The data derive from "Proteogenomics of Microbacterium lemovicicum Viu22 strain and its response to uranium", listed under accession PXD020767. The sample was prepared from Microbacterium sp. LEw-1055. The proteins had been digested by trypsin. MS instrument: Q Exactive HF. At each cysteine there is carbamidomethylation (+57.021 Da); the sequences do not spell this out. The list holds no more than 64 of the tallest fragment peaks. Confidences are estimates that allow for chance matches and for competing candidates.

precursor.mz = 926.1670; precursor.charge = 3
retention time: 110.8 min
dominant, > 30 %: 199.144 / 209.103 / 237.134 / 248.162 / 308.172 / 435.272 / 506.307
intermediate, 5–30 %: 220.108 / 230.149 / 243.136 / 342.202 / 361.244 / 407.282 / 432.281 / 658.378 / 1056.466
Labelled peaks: 248.162 y2, 361.244 y3, 432.281 y4, 199.144 b2, 435.272 b4, 506.307 b5, 230.149 y2-H2O, 209.103 internal HA, 237.134 internal VH, 308.172 internal VHA
Possible peptides:
  VVVHAPADESRDAVDAITAVASAVALTK | 0.60